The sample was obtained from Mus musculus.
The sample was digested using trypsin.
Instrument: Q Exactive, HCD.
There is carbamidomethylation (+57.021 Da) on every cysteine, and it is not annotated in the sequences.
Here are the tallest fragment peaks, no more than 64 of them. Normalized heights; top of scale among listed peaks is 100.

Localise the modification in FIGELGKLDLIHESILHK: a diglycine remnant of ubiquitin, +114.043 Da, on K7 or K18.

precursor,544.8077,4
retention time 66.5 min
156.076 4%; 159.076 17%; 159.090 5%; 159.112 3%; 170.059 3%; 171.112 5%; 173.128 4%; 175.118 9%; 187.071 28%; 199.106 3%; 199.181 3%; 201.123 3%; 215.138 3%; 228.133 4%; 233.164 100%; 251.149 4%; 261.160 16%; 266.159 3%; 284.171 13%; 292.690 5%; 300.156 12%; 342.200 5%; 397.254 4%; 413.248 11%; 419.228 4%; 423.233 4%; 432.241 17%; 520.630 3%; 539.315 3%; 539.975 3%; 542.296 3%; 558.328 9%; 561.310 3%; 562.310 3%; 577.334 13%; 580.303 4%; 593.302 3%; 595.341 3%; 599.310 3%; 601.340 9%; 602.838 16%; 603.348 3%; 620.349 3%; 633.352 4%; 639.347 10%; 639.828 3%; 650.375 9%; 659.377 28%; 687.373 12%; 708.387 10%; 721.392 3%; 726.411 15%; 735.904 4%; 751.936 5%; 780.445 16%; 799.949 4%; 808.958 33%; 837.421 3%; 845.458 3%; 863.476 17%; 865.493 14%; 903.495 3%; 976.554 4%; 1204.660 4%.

Site: K7. Peptide: FIGELGK(gg)LDLIHESILHK. Localization to K7 is in line with y7 2+ at 432.241, y11 2+ at 659.377 and y7 at 863.476; localization to K18 is not.

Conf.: 99%
Fragment annotation:
159.076  GE-CO internal
171.112  IG internal
173.128  SI-CO internal
187.071  GE internal
201.123  SI internal
233.164  a2
251.149  IH internal
261.160  b2
266.159  y2-H2O
284.171  y2
300.156  IGE internal
342.200  LDL internal
397.254  y3
413.248  LGK(gg) internal
423.233  y7-H2O 2+
432.241  y7 2+
520.630  y12 3+
542.296  b5-H2O
577.334  y14 3+
599.310  b6-H2O
602.838  y10 2+
620.349  y15 3+
639.347  y16 3+
650.375  y11-H2O 2+
659.377  y11 2+
726.411  y6
780.445  y12 2+
799.949  y13-H2O 2+
808.958  y13 2+
845.458  y7-H2O
863.476  y7
865.493  y14 2+
976.554  y8
1204.660  y10